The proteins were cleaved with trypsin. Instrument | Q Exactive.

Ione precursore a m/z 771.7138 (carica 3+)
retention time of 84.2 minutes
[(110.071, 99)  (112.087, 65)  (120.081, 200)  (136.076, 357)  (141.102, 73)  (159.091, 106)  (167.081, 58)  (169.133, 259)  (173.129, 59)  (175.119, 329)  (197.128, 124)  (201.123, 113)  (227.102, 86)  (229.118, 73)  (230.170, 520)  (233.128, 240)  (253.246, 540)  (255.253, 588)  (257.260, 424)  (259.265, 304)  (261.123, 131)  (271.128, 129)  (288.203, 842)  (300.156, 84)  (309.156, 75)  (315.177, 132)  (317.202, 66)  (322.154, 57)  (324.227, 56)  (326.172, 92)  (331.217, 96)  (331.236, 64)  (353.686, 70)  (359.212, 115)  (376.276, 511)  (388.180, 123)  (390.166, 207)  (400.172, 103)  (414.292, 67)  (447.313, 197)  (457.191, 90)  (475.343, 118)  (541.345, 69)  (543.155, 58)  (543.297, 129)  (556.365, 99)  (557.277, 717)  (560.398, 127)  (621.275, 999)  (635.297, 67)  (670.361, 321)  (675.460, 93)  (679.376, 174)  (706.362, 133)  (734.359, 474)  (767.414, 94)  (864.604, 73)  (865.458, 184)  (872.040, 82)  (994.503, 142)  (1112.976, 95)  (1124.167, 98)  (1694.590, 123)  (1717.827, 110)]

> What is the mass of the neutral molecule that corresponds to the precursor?
The m/z less the proton mass (1.00728), all multiplied by 3, is 2312.120 Da.

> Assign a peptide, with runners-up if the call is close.
(tmt)-EM(ox)DLPVEPYEWYLDLR
Conf.: confident

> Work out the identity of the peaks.
  621.275 b3+
  288.203 y2+
  557.277 b3-CH4SO+
  230.170 whole tag
  734.359 b4+
  136.076 immonium Y
  175.119 y1+
  670.361 b4-CH4SO+
  390.166 int EPY
  865.458 y6+
  679.376 y5+
  994.503 y7+
  706.362 a4+
  359.212 b1+
  159.091 immonium W
  331.217 a1+
  767.414 b5-CH4SO+
  326.172 int DLP
  112.087 immonium R-NH3

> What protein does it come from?
asparagine--tRNA ligase (KIW84_070547, A0A9D4VGH7, Pisum sativum), residues 512 to 527.

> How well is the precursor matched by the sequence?
From the calculated m/z, 771.7152, an error of -1.8 ppm follows.

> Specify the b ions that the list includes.
b1, b3 and b4.